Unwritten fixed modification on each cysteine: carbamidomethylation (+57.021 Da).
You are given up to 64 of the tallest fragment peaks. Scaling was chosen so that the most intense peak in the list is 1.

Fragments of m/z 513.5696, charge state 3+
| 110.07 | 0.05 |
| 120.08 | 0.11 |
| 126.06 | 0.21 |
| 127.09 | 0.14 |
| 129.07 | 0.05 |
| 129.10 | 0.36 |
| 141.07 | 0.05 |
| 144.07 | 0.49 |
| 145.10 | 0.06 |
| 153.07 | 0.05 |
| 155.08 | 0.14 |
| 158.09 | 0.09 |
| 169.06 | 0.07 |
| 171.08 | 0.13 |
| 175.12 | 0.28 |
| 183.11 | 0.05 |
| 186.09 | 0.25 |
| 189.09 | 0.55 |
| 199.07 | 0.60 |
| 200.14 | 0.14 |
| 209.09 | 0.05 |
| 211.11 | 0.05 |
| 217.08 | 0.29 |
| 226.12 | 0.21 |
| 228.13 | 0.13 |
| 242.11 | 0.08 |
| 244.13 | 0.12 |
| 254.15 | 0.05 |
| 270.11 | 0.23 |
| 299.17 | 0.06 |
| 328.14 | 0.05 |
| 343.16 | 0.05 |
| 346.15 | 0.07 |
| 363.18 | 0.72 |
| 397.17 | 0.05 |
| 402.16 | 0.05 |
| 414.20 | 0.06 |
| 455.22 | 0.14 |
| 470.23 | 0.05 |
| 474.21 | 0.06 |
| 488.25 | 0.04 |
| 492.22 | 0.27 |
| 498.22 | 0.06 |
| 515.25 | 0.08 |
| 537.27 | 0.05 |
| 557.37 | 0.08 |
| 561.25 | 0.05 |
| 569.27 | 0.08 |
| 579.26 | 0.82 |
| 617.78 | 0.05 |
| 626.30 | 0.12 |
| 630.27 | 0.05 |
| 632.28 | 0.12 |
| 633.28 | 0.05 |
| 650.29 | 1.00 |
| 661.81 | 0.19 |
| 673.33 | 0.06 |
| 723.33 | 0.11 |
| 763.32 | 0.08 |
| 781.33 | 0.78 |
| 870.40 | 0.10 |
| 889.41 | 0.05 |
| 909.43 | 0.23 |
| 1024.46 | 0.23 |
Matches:
  DTANLDKMASEGMR | high, 99%
Mods: none
Calculated mass: 1537.6865 Da
Bond coverage: 11 of 13
Ion assignments:
- 158.09: y1-NH3
- 175.12: y1
- 186.09: internal AN
- 189.09: a2
- 199.07: b2-H2O
- 200.14: internal NL-CO
- 217.08: b2
- 228.13: internal NL
- 244.13: internal DK
- 270.11: b3-H2O
- 299.17: internal ANL
- 343.16: internal NLD
- 346.15: y3-NH3
- 363.18: y3
- 402.16: b4
- 414.20: internal ANLD
- 455.22: y8 2+
- 474.21: y4-H2O
- 488.25: internal LDKM
- 492.22: y4
- 498.22: b5-NH3
- 515.25: b5
- 561.25: y5-H2O
- 569.27: y10 2+
- 579.26: y5
- 617.78: y11-NH3 2+
- 626.30: y11 2+
- 630.27: b6
- 632.28: y6-H2O
- 650.29: y6
- 661.81: y12 2+
- 763.32: y7-H2O
- 781.33: y7
- 889.41: b8
- 909.43: y8
- 1024.46: y9

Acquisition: The sample was sourced from Homo sapiens. The digesting enzyme was trypsin. Fragmentation | HCD.